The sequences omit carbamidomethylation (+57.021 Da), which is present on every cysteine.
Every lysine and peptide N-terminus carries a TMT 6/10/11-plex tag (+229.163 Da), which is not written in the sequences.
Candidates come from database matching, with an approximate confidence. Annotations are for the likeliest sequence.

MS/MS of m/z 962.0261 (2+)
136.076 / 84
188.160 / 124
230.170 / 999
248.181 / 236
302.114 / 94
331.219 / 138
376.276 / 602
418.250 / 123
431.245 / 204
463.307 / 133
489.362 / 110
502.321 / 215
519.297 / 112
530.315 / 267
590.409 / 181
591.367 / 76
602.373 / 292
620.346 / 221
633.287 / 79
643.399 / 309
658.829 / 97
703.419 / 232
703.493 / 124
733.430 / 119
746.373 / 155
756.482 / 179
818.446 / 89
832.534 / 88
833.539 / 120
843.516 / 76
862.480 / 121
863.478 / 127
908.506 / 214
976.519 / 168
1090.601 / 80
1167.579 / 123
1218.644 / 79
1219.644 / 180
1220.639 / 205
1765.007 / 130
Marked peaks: 230.170 is tag ion | 376.276 is y1 | 431.245 is b2 | 502.321 is a3 | 530.315 is b3 | 602.373 is y3 | 643.399 is b4 | 703.419 is y4 | 756.482 is b5 | 818.446 is y5 | 843.516 is b6 | 1167.579 is y8 | 1220.639 is b9
What it could be:
- SNVLLSFDDTPEK (confident)
Precursor mass error: -1.4 ppm | Backbone bonds with an ion: 9 of 12 | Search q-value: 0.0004 | From protein: Tuberin (TSC2, P49815) | Location: 918-930 | Protein's organism: Homo sapiens | Measured neutral mass: 1922.038 Da

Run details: Source species: Homo sapiens. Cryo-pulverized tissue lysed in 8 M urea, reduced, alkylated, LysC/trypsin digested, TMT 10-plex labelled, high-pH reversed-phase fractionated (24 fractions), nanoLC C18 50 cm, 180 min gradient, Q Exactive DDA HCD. Recorded for this sample: material: lung tissue; clinical group: never-smoker lung adenocarcinoma without EGFR or ALK alteration; extract: tryptic peptides, high-pH reversed-phase fraction, global proteome; fraction: 18. Proteolytic enzyme: trypsin. Instrument: Q Exactive (fragmentation by HCD).